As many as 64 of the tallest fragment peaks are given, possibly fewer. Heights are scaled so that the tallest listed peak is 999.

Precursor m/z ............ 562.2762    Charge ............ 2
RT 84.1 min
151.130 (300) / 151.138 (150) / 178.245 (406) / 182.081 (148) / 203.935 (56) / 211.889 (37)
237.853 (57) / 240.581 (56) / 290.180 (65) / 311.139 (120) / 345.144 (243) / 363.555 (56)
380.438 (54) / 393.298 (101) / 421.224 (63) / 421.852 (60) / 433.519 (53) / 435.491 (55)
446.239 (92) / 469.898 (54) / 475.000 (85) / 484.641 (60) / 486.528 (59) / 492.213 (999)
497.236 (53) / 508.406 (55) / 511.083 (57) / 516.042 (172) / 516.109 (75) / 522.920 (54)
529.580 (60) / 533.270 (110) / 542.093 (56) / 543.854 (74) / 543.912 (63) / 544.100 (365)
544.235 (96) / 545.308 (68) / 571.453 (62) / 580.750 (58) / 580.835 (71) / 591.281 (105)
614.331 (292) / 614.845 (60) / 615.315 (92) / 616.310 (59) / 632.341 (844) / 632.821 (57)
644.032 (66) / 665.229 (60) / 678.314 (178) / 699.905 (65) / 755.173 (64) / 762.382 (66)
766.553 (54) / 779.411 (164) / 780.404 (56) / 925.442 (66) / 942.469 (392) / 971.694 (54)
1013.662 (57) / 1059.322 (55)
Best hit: ALNFSVFYY [confident, 99%]
Theoretical neutral mass: 1122.5386 Da
Precursor error: -0.7 ppm
Matched intensity: 50%
Backbone bonds with an ion: 5 of 8
Neutral mass: 1122.538 Da
Stretches of unproven order: A1-F4
Ion assignments: 182.081 -> y1 | 345.144 -> y2 | 492.213 -> y3 | 591.281 -> y4 | 678.314 -> y5 | 446.239 -> b4 | 533.270 -> b5 | 632.341 -> b6 | 779.411 -> b7 | 942.469 -> b8 | 614.331 -> b6-H2O | 615.315 -> b6-NH3 | 762.382 -> b7-NH3 | 925.442 -> b8-NH3 | 311.139 -> int(FY) | 497.236 -> int(SVFY)

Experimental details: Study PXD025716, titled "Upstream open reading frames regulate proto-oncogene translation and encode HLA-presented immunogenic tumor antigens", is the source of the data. The sample was sourced from Homo sapiens. The peptides went into the measurement without being digested by a protease. MS/MS fragmentation: CID.